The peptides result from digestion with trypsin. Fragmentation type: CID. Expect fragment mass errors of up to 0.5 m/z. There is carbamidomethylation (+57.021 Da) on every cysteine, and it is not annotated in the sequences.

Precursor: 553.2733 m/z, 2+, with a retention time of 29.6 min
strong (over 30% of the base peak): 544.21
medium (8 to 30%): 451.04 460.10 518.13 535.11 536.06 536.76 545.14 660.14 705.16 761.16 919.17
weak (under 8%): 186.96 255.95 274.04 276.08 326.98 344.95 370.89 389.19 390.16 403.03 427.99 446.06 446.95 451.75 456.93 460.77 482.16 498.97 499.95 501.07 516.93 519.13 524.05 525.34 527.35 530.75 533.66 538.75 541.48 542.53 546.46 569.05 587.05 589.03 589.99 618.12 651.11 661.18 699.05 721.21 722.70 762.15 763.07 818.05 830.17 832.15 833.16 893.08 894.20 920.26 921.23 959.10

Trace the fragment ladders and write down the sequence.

The precursor appears at m/z 553.2733 with charge 2+; its neutral mass is 1104.532 Da.

y series (read from the C-terminus; start 19.018, water plus a proton):
y2 276.08: +257.06 = a gap, perhaps A + W, or C(+57.02) + P, or E + K/Q, or R + T
y3 389.19: +113.11 = L/I
y4 460.10: +70.91 = A
y5 589.03: +128.93 = E
y6 660.14: +71.11 = A
y7 761.16: +101.02 = T
y8 832.15: +70.99 = A
y9 919.17: +87.02 = S
Beyond the last y ion, up to the whole peptide (MH+): 186.37 = a gap, perhaps W, or A + D, or E + G, or S + V

b ladder from the N-terminus, baseline proton = 1.007:
b? 186.96: +185.95 = a gap, perhaps W, or A + D, or E + G, or S + V
b? 344.95: +157.99 = a gap, perhaps A + S, or G + T
b? 446.06: +101.11 = T
b? 516.93: +70.87 = A
b? 830.17: +313.24 = unidentified residues
b? 959.10: +128.93 = E
Step from the last b ion to MH+ less water: 128.43 = K/Q

What the steps support is [185.95 Da]SATAEALE(K/Q); they leave the rest open. Any L could be I.

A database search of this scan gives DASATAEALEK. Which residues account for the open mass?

185.95: DA, 186.064 by calculation
Peptide mass: 1104.530 Da (calculated).

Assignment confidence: 99%
Ion assignments:
186.96	b2
255.95	b3-H2O
276.08	y2
326.98	b4-H2O
344.95	b4
389.19	y3
427.99	b5-H2O
446.06	b5
451.04	y9-H2O++
460.10	y4
498.97	b6-H2O
516.93	b6
544.21	precursor-H2O++
589.03	y5
660.14	y6
661.18	y6 isotope
699.05	b8-H2O
761.16	y7
762.15	y7 isotope
830.17	b9
832.15	y8
833.16	y8 isotope
919.17	y9
920.26	y9 isotope
959.10	b10